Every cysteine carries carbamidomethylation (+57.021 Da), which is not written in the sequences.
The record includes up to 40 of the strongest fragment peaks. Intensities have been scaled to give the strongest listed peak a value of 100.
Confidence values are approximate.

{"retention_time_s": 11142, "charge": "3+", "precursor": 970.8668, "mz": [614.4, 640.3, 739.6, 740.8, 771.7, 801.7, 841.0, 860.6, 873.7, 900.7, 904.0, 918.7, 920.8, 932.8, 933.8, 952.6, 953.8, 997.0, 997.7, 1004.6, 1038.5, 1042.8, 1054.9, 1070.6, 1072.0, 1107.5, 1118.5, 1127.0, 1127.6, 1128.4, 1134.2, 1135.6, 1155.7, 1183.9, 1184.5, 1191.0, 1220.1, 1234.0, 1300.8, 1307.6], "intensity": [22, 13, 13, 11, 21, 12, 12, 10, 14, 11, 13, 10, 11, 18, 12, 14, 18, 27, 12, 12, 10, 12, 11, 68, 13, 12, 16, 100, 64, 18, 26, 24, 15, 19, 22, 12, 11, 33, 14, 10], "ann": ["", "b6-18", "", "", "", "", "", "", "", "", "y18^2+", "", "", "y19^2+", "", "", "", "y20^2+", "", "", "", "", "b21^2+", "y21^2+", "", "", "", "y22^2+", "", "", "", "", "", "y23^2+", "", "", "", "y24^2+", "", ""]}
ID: LSDQTILFQ[+0.9840]GAGEAALGIAHLIVMALEK (prob. 70%); else other (prob. 30%)
Neutral mass: 2909.579 Da

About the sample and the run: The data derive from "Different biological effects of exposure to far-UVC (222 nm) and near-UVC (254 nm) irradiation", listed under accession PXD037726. The biological source of the sample is Homo sapiens. Conditions of this sample: strain: reconstructed human skin (full-thickness, in vitro); material: epidermis; treatment: unirradiated control; time: 0 hour. Enzyme used for proteolysis: trypsin. The fragmentation method was CID, and the measurements were made on LTQ Orbitrap Velos. Fragment m/z values are accurate only to about 0.5.